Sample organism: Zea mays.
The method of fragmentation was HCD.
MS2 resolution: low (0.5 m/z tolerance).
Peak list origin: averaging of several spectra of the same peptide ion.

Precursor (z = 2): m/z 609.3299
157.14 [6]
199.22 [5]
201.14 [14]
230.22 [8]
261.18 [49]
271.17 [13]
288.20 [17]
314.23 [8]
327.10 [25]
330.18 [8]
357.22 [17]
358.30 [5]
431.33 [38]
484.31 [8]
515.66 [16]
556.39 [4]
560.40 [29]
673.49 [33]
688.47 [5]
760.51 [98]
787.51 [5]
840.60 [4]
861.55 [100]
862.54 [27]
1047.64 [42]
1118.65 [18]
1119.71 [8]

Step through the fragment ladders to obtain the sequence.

A neutral mass of 1216.645 Da follows from the precursor at m/z 609.3299 with charge 2+.

From a start of water plus a proton (19.018), the y ions read from the C-terminal end:
y2 261.18: +242.16 = a gap that could be E + L/I, or K/Q + N
y4 431.33: +170.15 = a gap that could be A + V, or G + L/I
y5 560.40: +129.07 = E
y6 673.49: +113.09 = L/I
y7 760.51: +87.02 = S
y8 861.55: +101.04 = T
y9 1047.64: +186.09 = W
y10 1118.65: +71.01 = A
Going from the last y ion to the whole peptide (MH+): 99.00 = V

From the N-terminus, the b series, with one proton (1.007) as its origin:
b? 357.22: +356.21 = residues not identified by this step
b? 787.51: +430.29 = residues not identified by this step

Putting the steps together: VAWTSLE<170.15><242.16>. This is not a full sequence. Any L could be I.

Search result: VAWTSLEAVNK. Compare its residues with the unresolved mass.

AV weighs 170.106, for the gap of 170.15.
NK weighs 242.138, for the gap of 242.16.
Its calculated mass is 1216.645 Da, and the precursor gives 1216.645.

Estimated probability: 0.99
Matched peaks: y2 (261.18), y4 (431.33), y5 (560.40), y6 (673.49), y7 (760.51), y8 (861.55), y9 (1047.64), y10 (1118.65), b3 (357.22), b7 (787.51), b8-H2O (840.60), b3 isotope (358.30), y8 isotope (862.54), y10 isotope (1119.71)